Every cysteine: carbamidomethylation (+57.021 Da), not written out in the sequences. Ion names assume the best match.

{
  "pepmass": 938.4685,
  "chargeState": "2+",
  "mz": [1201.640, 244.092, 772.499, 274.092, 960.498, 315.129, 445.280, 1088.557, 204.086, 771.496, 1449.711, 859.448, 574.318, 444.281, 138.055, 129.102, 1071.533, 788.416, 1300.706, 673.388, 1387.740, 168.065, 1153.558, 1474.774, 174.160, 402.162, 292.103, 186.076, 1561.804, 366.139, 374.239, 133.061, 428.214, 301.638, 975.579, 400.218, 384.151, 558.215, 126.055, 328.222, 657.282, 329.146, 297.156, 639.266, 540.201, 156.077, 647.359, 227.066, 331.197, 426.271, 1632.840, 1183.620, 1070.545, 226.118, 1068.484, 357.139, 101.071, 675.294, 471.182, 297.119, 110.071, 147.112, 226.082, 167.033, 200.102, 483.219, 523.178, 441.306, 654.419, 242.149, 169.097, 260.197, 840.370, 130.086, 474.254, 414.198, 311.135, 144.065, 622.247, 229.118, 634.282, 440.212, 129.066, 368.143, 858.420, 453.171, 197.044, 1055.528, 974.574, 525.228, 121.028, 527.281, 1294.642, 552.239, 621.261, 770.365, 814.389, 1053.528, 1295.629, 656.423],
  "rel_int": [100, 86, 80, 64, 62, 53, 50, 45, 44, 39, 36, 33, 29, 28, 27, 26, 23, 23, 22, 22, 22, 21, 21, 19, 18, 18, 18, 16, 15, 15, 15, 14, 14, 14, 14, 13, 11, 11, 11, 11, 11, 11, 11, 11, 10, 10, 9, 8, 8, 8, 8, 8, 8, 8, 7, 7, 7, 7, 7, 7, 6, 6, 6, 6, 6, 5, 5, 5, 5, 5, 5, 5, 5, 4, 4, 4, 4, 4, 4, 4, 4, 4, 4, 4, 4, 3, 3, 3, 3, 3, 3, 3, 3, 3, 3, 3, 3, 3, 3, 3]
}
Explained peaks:
mz,ion
147.112,y1 +K
260.197,y2 +L
374.239,y3 +N
445.280,y4 +A
574.318,y5 +E
673.388,y6 +V
788.416,y7 +D
859.448,y8 +A
960.498,y9 +T
1088.557,y10 +Q
1201.640,y11 +L
1300.706,y12 +V
1387.740,y13 +S
1474.774,y14 +S
1561.804,y15 +S
1632.840,y16 +A
244.092,b2 +DQ
315.129,b3 +A
402.162,b4 +S
675.294,b7 +SSV
129.102,y1-H2O
130.086,y1-NH3
1070.545,y10-H2O
1071.533,y10-NH3
1183.620,y11-H2O
226.082,b2-H2O
227.066,b2-NH3
297.119,b3-H2O
384.151,b4-H2O
471.182,b5-H2O
558.215,b6-H2O
657.282,b7-H2O
770.365,b8-H2O
200.102,int(QA)
229.118,int(VE)
242.149,int(LQ)
414.198,int(VEAN)
428.214,int(EANL)
101.071,immonium Q
Call: DQASSSVLQTADVEANLK, 0.99
PTMs: none
Molecular formula: C77H130N22O32
Theoretical neutral mass: 1874.9222 Da
Share of listed intensity explained: 53%
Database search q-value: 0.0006
Neutral mass: 1874.922 Da
Peptide ends: one end was not made by the enzyme
Order not shown by the fragments: D1-Q2

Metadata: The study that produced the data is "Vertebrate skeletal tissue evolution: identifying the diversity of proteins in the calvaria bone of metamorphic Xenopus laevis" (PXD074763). Derived from Xenopus laevis. Sample conditions: material: calvaria bone (frontoparietal); time: stage NF60 (metamorphic tadpole). Proteolysis was carried out with trypsin. What were the spectra measured on? Q Exactive HF-X. Fragments with a clear isotope pattern were recalculated as singly charged ions.